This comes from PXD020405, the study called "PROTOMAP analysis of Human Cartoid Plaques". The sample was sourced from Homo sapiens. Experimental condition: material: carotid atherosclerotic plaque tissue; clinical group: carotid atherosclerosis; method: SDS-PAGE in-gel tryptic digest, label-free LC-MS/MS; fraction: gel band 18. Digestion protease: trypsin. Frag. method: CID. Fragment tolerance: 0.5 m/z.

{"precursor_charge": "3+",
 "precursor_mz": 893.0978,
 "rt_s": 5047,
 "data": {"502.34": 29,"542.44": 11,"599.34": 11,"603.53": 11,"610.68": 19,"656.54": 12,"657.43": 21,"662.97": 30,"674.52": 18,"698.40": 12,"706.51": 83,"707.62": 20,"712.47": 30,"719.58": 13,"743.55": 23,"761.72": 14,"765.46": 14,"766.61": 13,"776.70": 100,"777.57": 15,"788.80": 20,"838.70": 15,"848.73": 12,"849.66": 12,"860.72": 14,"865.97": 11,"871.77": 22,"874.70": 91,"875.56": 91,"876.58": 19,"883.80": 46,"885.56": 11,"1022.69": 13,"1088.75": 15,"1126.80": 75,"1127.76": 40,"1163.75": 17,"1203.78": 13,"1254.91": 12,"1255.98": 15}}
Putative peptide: RDDDGALHAAC(pam)QVQPSATLDAAQPR
Conf.: 35%
Peaks accounted for: 502.34 is b4, 542.44 is y5, 657.43 is y6, 662.97 is b12^2, 712.47 is b13^2, 743.55 is b7, 776.70 is b14^2, 871.77 is y8, 1022.69 is b10, 1088.75 is y21^2, 1126.80 is y11, 1127.76 is y11 iso1, 1203.78 is y23^2 or b23^2, 1254.91 is y12